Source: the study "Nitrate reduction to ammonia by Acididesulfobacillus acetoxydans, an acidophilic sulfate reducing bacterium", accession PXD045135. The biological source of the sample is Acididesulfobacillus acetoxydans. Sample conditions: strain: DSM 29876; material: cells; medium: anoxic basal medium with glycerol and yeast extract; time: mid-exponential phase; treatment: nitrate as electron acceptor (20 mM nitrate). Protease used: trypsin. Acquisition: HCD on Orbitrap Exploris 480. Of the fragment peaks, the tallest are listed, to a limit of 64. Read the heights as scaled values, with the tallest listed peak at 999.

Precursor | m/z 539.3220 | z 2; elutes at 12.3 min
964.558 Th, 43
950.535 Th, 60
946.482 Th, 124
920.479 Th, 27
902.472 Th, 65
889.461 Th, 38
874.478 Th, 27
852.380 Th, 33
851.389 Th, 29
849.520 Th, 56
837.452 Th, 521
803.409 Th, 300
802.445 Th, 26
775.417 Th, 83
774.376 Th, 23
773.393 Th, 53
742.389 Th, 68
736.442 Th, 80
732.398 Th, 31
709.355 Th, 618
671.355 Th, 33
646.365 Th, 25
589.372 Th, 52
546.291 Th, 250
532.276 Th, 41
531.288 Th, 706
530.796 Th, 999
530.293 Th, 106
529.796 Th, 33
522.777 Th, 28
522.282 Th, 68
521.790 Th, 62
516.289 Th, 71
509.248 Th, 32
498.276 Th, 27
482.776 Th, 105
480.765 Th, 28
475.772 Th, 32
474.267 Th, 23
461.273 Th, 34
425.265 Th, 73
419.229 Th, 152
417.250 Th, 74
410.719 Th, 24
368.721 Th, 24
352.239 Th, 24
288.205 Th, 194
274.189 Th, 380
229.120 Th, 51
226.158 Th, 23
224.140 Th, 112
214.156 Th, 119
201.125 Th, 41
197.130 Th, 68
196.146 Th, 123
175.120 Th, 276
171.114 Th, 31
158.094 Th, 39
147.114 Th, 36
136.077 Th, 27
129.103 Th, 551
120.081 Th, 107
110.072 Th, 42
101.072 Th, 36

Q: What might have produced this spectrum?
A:
- LDLFKDKAK (very strong)

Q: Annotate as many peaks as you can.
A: 129.103 (y1-H2O) | 120.081 (Imm-F) | 482.776 (y8++) | 736.442 (y6) | 425.265 (y7++) | 849.520 (y7) | 589.372 (y5) | 229.120 (b2) | 964.558 (y8) | 201.125 (a2) | 147.114 (y1) | 461.273 (y4) | 732.398 (b6) | 368.721 (y6++) | 474.267 (y8-NH3++)

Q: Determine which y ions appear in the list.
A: y1, y4, y5, y6, y7 and y8.

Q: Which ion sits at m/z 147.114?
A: The ion observed at m/z 147.114 is y1. It represents the last residue (K), charge 1+.